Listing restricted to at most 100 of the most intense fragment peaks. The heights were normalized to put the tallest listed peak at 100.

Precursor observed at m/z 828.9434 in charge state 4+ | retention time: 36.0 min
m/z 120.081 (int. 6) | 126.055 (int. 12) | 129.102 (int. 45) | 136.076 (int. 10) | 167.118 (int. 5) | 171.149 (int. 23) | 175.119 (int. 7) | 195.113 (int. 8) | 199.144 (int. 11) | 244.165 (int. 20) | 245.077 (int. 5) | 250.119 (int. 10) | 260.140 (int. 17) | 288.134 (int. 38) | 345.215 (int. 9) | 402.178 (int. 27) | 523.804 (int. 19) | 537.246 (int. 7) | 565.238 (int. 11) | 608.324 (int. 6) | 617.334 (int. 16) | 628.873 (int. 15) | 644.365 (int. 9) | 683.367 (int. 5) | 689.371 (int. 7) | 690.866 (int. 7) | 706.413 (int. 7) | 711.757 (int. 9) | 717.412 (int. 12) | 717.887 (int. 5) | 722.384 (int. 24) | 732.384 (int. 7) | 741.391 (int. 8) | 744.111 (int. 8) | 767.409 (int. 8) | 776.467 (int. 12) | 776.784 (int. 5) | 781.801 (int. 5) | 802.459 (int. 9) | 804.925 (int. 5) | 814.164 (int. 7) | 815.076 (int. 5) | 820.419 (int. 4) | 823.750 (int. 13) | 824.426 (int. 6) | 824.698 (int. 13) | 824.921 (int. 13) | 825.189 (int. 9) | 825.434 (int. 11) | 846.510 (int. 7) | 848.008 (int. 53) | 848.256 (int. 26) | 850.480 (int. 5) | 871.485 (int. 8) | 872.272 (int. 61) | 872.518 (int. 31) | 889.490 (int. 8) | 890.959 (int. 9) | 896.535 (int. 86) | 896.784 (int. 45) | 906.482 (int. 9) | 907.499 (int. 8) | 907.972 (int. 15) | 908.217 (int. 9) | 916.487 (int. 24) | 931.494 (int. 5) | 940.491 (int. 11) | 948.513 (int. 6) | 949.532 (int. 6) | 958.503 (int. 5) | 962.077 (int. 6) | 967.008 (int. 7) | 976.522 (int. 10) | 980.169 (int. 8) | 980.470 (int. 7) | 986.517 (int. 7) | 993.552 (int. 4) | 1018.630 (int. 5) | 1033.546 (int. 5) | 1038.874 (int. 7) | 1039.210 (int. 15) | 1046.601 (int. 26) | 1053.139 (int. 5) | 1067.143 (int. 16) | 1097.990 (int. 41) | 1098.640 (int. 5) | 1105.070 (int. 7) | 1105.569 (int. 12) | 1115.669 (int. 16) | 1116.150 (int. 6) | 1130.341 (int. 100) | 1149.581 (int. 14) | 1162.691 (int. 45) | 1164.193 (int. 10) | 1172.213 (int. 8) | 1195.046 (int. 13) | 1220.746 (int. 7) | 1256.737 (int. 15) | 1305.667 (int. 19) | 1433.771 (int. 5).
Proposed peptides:
  VVGGRYGLSSKEFTPAMVKGVYDNLALDTPK: very strong, 99%
Precursor error: +6.7 ppm | Share of listed intensity explained: 27% | Backbone bonds with an ion: 19 of 30 | Protein: Pyruvate flavodoxin/ferredoxin oxidoreductase domain protein (Amuc_0799, B2UQ98) | Residues whose order the peaks leave open: G3-G7, P15-A16, G20-V21, N24-L25, A26-D28, P30-K31
Assignments: y2 244.165, y3 345.215, y6 644.365, y8 871.485, y9 986.517, y10 1149.581, y12 1305.667, y13 1433.771, y17^2+ 916.487, y18^2+ 967.008, y20^2+ 1105.070, y29^3+ 1038.874, b2 199.144, b7 689.371, b8 802.459, b9 889.490, b10 976.522, b12^2+ 617.334, b13^2+ 690.866, b14^2+ 741.391, b16^2+ 825.434, b17^2+ 890.959, b18^2+ 940.491, y1-H2O 129.102, y17-NH3^2+ 907.972, b10-H2O 958.503, b12-H2O^2+ 608.324, b14-H2O^2+ 732.384, b18-H2O^2+ 931.494, a2 171.149, parent-H2O^4+ 824.426, Imm-F 120.081, Imm-Y 136.076, y29^3+ M+1 1039.210, y20^2+ M+1 1105.569

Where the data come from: The sample under study is from Akkermansia muciniphila ATCC BAA-835. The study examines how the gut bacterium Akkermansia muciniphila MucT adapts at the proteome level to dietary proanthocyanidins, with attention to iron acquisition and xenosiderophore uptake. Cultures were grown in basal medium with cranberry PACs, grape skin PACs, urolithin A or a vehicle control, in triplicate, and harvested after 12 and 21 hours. Sample conditions: strain: MucT (ATCC BAA-835); material: cells; medium: basal medium; treatment: vehicle control; time: 12 h. The proteins underwent trypsin digestion. Instrument used: Orbitrap Exploris 480. Fragmentation used: HCD.